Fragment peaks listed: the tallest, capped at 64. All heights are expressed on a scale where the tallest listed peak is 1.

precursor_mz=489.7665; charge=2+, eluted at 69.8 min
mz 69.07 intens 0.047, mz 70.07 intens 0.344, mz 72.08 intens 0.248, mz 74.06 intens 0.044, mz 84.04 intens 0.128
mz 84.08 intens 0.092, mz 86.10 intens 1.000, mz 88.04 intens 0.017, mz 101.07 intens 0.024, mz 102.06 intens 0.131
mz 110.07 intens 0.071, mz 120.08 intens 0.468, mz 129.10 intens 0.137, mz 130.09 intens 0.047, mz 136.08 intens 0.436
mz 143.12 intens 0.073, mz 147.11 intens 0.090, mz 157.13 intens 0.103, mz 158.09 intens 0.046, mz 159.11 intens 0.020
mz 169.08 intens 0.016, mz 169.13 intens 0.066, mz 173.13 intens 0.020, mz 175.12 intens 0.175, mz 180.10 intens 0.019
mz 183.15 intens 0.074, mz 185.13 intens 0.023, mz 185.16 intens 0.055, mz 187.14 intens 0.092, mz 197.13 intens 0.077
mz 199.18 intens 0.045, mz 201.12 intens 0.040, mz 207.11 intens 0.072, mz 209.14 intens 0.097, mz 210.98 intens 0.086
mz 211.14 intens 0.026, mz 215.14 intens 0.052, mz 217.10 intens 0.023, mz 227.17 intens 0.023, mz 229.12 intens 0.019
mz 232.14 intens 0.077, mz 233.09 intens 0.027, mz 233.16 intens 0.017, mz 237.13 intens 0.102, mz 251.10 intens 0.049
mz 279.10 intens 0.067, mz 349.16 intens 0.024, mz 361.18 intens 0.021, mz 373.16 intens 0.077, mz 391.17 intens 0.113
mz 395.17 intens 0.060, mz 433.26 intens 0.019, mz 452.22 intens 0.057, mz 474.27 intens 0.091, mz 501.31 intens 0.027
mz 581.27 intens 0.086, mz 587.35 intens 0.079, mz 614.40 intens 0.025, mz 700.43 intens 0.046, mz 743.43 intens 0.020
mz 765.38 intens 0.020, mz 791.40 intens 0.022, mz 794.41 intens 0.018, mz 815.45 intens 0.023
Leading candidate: YDILLEGR (50%) / YDIILEGR (50%)
Annotation for the leading candidate: imm(E-H2O) at 84.04; imm(L/I) at 86.10; imm(D) at 88.04; imm(E) at 102.06; imm(Y) at 136.08; y1-NH3 at 158.09; y1 at 175.12; y2 at 232.14; a2 at 251.10; b2 at 279.10; y3 at 361.18; y4 at 474.27; y5 at 587.35; y6 at 700.43; y7 at 815.45
Likely co-fragmented peptide: HVPVIEPIEGGYR [z=3] - b2 at 237.13; b4 at 433.26; y4 at 452.22; y5 at 581.27; y7 at 791.40

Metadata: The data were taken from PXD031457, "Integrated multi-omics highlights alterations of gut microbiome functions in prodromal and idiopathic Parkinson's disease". Sample conditions: organism: human gut metagenome; material: feces. The protein sample was treated with trypsin for digestion. Acquired on Q Exactive HF.